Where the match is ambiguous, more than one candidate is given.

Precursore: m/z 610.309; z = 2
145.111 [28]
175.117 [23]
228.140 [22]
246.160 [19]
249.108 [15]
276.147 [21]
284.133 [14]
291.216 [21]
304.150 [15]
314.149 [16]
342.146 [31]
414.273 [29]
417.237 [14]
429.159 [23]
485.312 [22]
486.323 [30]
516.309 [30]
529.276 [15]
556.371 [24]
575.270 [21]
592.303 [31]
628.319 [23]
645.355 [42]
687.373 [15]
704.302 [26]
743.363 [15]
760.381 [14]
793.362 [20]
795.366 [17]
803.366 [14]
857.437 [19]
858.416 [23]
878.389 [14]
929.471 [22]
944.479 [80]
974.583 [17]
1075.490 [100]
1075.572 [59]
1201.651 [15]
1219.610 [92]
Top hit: [iTRAQ4plex]-MSPDEVLER
Posterior probability: 0.99
Next best: none
Modifications: an iTRAQ 4-plex tag on the N-terminus; Calculated monoisotopic mass: 1218.6036 Da; From protein: 2-isopropylmalate synthase (leuA-1, B7J7R3); Position in protein: 116-124; Observed mass: 1218.603 Da; Stretches of unproven order: L7-E8
Peaks accounted for: 175.12 is y1; 276.15 is b1; 429.16 is int. SPDE; 516.31 is y4; 575.27 is b4; 628.32 is y5-NH3; 645.36 is y5; 704.30 is b5; 743.36 is y6-NH3; 760.38 is y6; 803.37 is b6; 857.44 is y7; 944.48 is y8; 1219.61 is parent

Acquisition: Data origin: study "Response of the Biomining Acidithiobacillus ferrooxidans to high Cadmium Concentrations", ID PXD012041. The sample analysed here came from Acidithiobacillus ferrooxidans ATCC 53993. Conditions of this sample: strain: ATCC 53993; material: cells; itraq mix: control (114), adapted to 100 mM CdSO4 (115), 60 min shock in 75 mM CdSO4 (116). Peptides were generated by digestion with trypsin. Spectra from TripleTOF 5600.